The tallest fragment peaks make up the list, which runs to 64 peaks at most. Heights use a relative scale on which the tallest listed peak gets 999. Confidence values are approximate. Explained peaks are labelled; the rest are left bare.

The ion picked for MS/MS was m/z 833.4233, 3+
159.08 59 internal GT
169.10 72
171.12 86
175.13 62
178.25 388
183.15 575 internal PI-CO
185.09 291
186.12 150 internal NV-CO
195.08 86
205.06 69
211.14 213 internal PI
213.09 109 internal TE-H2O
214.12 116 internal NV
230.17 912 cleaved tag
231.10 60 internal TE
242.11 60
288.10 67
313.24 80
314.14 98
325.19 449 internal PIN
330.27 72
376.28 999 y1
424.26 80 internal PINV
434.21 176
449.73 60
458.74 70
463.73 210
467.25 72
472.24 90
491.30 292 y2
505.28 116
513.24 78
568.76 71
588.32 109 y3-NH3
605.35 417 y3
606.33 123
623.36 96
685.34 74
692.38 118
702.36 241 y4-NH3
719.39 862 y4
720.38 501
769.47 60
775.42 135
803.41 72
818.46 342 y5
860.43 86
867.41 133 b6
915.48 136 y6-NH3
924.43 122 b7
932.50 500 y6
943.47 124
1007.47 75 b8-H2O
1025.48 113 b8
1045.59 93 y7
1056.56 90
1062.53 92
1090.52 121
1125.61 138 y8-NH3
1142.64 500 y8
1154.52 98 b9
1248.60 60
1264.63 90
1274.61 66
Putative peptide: [TMT6plex]-TGTTNM[Dioxidation]GTETTPINVNNDK[TMT6plex]
Estimated confidence: good, 85%
Not ruled out: something unlisted, speculative, 15%
Modified residues: a TMT 6/10/11-plex tag on the N-terminus, dioxidation on M6 and a TMT 6/10/11-plex tag on K19
Error: +4.4 ppm
Explained intensity: 65%
Cleavages seen: 12 of 18
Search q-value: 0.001
Taxon: Desulfitobacterium hafniense
Neutral mass: 2497.248 Da
Order not shown by the fragments: T1-M6

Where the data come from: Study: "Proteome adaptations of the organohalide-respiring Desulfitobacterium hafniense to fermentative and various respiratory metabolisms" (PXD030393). Sample from Desulfitobacterium hafniense DCB-2. Protease for the digest: trypsin. Fragmentation was carried out by HCD, with Orbitrap Fusion Lumos as the instrument.